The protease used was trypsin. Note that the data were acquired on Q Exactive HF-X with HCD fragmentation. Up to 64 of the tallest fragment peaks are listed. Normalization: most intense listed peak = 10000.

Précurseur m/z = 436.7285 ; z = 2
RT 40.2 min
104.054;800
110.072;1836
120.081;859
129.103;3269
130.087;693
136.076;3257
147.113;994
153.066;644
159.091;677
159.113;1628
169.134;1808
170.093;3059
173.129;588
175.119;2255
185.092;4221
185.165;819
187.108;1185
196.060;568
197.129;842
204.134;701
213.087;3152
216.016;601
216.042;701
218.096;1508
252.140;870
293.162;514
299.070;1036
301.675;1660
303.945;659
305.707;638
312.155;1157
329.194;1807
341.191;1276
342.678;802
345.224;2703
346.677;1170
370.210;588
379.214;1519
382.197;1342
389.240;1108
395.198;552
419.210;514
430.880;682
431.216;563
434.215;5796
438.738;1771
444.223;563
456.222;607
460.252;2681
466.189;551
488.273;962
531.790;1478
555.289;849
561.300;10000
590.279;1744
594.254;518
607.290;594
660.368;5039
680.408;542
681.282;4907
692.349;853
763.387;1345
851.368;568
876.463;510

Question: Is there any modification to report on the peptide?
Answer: The answer is no.

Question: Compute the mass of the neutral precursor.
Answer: Using (m/z − 1.00728) × 2, the mass is 871.442 Da.

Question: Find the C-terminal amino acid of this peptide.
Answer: Residue: arginine (R).

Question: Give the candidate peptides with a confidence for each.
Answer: DPVTDVAR
Match confidence: 0.99

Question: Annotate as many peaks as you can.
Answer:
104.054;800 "none"
110.072;1836 "none"
120.081;859 "none"
129.103;3269 "none"
130.087;693 "none"
136.076;3257 "none"
147.113;994 "none"
153.066;644 "none"
159.091;677 "none"
159.113;1628 "none"
169.134;1808 "none"
170.093;3059 "none"
173.129;588 "none"
175.119;2255 "y1"
185.092;4221 "a2"
185.165;819 "none"
187.108;1185 "none"
196.060;568 "none"
197.129;842 "none"
204.134;701 "none"
213.087;3152 "b2"
216.016;601 "none"
216.042;701 "none"
218.096;1508 "none"
252.140;870 "none"
293.162;514 "none"
299.070;1036 "none"
301.675;1660 "none"
303.945;659 "none"
305.707;638 "none"
312.155;1157 "b3"
329.194;1807 "none"
341.191;1276 "none"
342.678;802 "none"
345.224;2703 "y3"
346.677;1170 "none"
370.210;588 "y7-H2O++"
379.214;1519 "y7++"
382.197;1342 "none"
389.240;1108 "none"
395.198;552 "b4-H2O"
419.210;514 "none"
430.880;682 "none"
431.216;563 "none"
434.215;5796 "none"
438.738;1771 "none"
444.223;563 "none"
456.222;607 "none"
460.252;2681 "y4"
466.189;551 "none"
488.273;962 "none"
531.790;1478 "none"
555.289;849 "none"
561.300;10000 "y5"
590.279;1744 "none"
594.254;518 "none"
607.290;594 "none"
660.368;5039 "y6"
680.408;542 "none"
681.282;4907 "none"
692.349;853 "none"
763.387;1345 "none"
851.368;568 "none"
876.463;510 "none"